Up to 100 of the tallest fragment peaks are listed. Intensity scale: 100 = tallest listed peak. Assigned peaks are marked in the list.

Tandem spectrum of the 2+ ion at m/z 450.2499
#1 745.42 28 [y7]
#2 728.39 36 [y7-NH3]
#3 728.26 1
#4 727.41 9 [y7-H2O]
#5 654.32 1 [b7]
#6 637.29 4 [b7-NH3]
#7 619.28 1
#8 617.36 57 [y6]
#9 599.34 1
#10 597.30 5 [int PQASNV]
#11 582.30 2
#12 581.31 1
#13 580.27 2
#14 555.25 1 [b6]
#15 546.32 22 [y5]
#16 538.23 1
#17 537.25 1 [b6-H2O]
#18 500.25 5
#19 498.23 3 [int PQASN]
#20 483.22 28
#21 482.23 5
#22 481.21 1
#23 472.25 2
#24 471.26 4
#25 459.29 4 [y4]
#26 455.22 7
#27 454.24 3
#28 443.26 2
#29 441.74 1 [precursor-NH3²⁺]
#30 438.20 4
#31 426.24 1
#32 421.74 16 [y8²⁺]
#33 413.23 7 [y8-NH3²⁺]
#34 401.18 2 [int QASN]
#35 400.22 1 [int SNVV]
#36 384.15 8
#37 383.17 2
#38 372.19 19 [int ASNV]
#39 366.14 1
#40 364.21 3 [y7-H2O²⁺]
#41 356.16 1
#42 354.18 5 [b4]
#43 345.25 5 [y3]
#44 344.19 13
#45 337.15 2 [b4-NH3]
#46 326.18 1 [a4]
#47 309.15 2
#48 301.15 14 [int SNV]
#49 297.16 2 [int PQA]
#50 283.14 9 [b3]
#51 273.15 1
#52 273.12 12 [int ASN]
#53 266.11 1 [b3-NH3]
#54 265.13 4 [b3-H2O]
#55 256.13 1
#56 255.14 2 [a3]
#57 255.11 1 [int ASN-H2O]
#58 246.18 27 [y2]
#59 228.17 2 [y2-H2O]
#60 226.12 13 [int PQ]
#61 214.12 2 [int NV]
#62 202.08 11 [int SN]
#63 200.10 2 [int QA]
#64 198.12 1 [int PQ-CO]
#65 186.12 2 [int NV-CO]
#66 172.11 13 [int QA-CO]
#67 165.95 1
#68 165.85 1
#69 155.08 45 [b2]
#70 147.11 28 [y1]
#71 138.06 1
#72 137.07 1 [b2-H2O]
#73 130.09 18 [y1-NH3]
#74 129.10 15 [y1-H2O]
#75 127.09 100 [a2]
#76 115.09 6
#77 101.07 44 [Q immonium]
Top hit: GPQASNVVK (99%)
Chemical formula: C38H66N12O13
Mass error: -2.2 ppm
Matched intensity: 84%
Protein match: Cold-shock protein (cspD, A0A1Y0XG90)
Organism: Bacillus amyloliquefaciens

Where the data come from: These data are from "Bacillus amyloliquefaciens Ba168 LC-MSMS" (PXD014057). Derived from Bacillus amyloliquefaciens. Recorded for this sample: strain: Ba168 (CGMCC 6462); material: culture supernatant proteins; medium: inorganic nitrogen medium (glucose, ammonium sulfate); time: 72 h; extract: ammonium sulfate precipitate, tryptic digest. The digest was prepared with trypsin. Tandem mass spectra were obtained on Q Exactive.